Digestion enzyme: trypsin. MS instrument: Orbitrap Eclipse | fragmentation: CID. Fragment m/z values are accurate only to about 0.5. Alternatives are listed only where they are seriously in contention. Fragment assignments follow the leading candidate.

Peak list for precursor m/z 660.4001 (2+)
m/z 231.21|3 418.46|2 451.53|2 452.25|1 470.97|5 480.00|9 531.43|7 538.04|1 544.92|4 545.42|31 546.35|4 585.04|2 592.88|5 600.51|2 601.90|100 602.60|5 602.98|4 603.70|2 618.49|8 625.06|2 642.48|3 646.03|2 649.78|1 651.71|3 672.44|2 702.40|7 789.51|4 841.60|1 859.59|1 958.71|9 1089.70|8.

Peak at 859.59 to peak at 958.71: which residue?
Taking the difference yields 99.12, in agreement with valine (V), residue mass 99.07.

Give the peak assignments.
y2 +LV: 231.21
y7: 702.40
y8 +S: 789.51
b2 +[+304.2071]-LL: 531.43
b3 +S: 618.49
b6 +PGS: 859.59
b7 +V: 958.71
b8 +M: 1089.70
b3-H2O: 600.51
b6-H2O: 841.60
parent-H2O++: 651.71

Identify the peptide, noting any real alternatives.
[+304.2071]-LLSPGSVMLV [near certain]